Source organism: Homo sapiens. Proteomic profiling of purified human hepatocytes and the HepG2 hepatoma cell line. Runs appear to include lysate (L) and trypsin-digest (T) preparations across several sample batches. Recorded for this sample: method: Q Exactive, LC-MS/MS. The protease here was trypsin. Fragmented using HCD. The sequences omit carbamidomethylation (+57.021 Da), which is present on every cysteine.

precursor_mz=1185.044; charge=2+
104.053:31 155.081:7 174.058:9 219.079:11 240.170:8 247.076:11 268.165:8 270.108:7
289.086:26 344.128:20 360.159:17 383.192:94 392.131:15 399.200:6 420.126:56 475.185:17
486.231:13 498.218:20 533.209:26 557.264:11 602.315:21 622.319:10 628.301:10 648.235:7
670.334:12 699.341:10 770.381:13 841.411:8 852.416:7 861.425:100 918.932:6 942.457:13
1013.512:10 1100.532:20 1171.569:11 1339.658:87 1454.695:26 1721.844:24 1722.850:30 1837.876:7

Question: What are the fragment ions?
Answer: M immonium at 104.053, int(PG) at 155.081, b1 at 174.058, int(DM-CO) at 219.079, int(DM) at 247.076, int(PGL) at 268.165, int(DPG) at 270.108, b2 at 289.086, int(DML) at 360.159, int(LDPG) at 383.192, a3 at 392.131, y3 at 399.200, b3 at 420.126, int(DMLD) at 475.185, y4 at 486.231, b4 at 533.209, y5 at 557.264, y6 at 628.301, b5 at 648.235, y15++ at 670.334, y7 at 699.341, y8 at 770.381, y9 at 841.411, y19-H2O++ at 852.416, y19++ at 861.425, y20++ at 918.932, y10 at 942.457, y11 at 1013.512, y12 at 1100.532, y13 at 1171.569, y15 at 1339.658, y16 at 1454.695, y19 at 1721.844, y19 iso1 at 1722.850

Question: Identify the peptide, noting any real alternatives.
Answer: {"(ac)-MDMLDPGLDPAASATAAAAASHDK": "very strong, 99%"}

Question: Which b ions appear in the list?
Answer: b1, b2, b3, b4 and b5.

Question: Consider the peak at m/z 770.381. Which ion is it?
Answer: The annotation at m/z 770.381 is y8, which stands for the last 8 residues (AAAASHDK), charge 1+.

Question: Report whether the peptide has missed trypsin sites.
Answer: No, none.